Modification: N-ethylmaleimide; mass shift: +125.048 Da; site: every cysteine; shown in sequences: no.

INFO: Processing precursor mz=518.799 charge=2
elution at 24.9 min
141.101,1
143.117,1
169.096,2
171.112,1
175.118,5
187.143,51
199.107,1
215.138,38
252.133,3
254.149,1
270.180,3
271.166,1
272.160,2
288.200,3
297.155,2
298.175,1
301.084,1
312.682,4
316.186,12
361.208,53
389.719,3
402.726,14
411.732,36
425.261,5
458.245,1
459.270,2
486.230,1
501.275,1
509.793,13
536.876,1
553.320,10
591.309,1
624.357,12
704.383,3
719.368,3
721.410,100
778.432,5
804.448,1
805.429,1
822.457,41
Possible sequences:
1. TLTPAQHLR [high]
Modified residues: none
Molecular formula: C45H77N15O13
Theoretical neutral mass: 1035.5825 Da
Share of listed intensity explained: 93%
Backbone bonds with an ion: 7 of 8
Neutral mass: 1035.583 Da
Stretches of unproven order: T1-L2
Peak annotations: y6 (721.41); y6²⁺ (361.21); a2 (187.14); y7 (822.46); b2 (215.14); y7²⁺ (411.73); y7-H2O²⁺ (402.73); precursor-H2O²⁺ (509.79); y5 (624.36); b3 (316.19); y4 (553.32); y3 (425.26); y1 (175.12); y5²⁺ (312.68); y6-NH3 (704.38); y2 (288.20); y8-H2O²⁺ (459.27); internal PA (169.10); internal PAQ (297.16); internal TP (199.11); y7-H2O (804.45); internal TP-CO (171.11); b3-H2O (298.18); internal PA-CO (141.10); y7-NH3 (805.43)

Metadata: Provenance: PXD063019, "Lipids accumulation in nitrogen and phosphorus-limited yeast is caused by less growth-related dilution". The study's record names Yarrowia lipolytica and Rhodotorula toruloides. Proteolytic enzyme: trypsin. Note that fragmentation was by HCD.